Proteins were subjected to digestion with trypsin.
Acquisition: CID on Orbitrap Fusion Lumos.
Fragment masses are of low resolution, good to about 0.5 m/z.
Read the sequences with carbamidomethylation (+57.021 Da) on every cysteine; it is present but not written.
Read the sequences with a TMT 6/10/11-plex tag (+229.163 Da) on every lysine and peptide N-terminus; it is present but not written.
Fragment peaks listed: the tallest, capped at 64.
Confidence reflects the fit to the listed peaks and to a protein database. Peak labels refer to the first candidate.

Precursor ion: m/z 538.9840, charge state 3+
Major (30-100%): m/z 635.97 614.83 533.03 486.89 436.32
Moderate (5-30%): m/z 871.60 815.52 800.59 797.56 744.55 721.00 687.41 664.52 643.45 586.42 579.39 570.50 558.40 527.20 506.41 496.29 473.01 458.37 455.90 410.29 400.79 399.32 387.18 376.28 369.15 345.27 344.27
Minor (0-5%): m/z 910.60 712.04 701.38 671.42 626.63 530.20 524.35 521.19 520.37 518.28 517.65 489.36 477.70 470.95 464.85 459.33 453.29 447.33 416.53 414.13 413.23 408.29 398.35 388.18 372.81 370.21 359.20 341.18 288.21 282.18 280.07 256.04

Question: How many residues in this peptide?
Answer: The peptide is 13 residues long.

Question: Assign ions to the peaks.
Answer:
- 288.21: y2 +LR
- 345.27: y3 +G
- 458.37: y4 +L
- 586.42: y5 +Q
- 643.45: y6 +G
- 744.55: y7 +T
- 372.81: y7++
- 815.52: y8 +A
- 408.29: y8++
- 464.85: y9++ +L
- 558.40: b3 +TQV
- 687.41: b4 +E
- 800.59: b5 +L
- 400.79: b5++
- 871.60: b6 +A
- 436.32: b6++
- 486.89: b7++ +T
- 635.97: b10++ +GQL
- 664.52: b11++ +G
- 721.00: b12++ +L
- 399.32: y8-H2O++
- 455.90: y9-H2O++
- 506.41: b8-H2O++
- 533.03: precursor-H2O+++

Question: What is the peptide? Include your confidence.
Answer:
* TQVELATGQLGLR | very high, 99%